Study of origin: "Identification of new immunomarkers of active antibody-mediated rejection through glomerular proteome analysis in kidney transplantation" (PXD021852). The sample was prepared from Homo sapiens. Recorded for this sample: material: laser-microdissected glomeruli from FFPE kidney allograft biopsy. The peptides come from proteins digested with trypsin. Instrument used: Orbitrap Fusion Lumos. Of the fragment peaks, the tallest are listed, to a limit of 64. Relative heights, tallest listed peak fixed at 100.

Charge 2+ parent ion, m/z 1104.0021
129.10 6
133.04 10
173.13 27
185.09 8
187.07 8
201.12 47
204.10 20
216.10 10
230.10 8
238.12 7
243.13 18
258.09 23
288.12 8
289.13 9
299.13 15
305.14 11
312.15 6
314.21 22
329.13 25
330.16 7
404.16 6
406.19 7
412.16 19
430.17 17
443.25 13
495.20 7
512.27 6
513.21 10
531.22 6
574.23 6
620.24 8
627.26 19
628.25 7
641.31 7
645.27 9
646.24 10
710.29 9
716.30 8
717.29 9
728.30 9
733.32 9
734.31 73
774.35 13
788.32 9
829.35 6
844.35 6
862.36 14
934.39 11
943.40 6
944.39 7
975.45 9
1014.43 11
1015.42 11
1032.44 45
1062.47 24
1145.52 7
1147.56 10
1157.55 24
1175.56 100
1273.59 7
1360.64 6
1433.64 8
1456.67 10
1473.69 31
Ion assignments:
ion	m/z
y2	204.10
y3	305.14
y4	406.19
y7	734.31
y10	1032.44
y11	1145.52
y13	1433.64
b2	201.12
b3	314.21
b4	443.25
b7	774.35
b8	934.39
b9	1062.47
b10	1175.56
b13	1473.69
y2-NH3	187.07
y3-NH3	288.12
y6-NH3	620.24
y7-H2O	716.30
y7-NH3	717.29
y10-H2O	1014.43
y10-NH3	1015.42
b5-H2O	512.27
b6-H2O	641.31
b10-H2O	1157.55
b13-NH3	1456.67
a2	173.13
a10	1147.56
int PS	185.09
int TN	216.10
int PC[Carbamidomethyl]-CO	230.10
int LE	243.13
int PC[Carbamidomethyl]	258.09
int C[Carbamidomethyl]K	289.13
int PSN	299.13
int LES-H2O	312.15
int PC[Carbamidomethyl]A	329.13
int LES	330.16
int DC[Carbamidomethyl]K	404.16
int PC[Carbamidomethyl]AT	430.17
int PC[Carbamidomethyl]ATT	531.22
int PSNPC[Carbamidomethyl]A	627.26
int PC[Carbamidomethyl]ATTN	645.27
immonium C(cam)	133.04
Candidate sequences:
1) SLLESEDC[Carbamidomethyl]KLPSNPC[Carbamidomethyl]ATTNA [0.99]
Modified residues: carbamidomethylation on C8 and carbamidomethylation on C15
Theoretical neutral mass: 2205.9882 Da
Mass error: +0.7 ppm
Explained intensity: 82%
Backbone bonds with an ion: 11 of 19
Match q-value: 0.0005
Measured neutral mass: 2205.990 Da
Peptide ends: one end was not made by the enzyme
Residues the ladder does not order: S1-L2, S5-D7, P11-N13, P14-A16, N19-A20